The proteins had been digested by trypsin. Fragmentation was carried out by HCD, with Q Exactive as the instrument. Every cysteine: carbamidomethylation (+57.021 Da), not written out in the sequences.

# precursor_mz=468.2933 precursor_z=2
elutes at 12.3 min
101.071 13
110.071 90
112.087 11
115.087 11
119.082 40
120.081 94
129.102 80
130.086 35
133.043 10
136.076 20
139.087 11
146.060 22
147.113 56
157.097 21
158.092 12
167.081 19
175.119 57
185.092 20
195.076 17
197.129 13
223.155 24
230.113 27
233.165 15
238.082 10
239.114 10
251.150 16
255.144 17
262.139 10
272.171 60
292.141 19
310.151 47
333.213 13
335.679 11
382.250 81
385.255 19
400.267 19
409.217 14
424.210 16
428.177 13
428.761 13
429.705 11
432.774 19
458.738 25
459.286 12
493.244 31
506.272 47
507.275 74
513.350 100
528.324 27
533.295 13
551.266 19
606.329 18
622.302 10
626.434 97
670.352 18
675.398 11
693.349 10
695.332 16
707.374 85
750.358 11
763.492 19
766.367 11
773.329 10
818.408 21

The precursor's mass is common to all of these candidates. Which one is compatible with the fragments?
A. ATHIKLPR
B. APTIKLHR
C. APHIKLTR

A
Compare the matched b and y ions: 9 for A, 2 for B and 2 for C.

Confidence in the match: firm, 99%
Explained peaks:
110.071  imm. H
112.087  imm. R-NH3
158.092  y(1)-NH3+
175.119  y(1)+
255.144  y(2)-NH3+
272.171  y(2)+
292.141  b(3)-H2O+
310.151  b(3)+
382.250  y(6)++
385.255  y(3)+
432.774  y(7)++
459.286  precursor-H2O++
513.350  y(4)+
626.434  y(5)+
763.492  y(6)+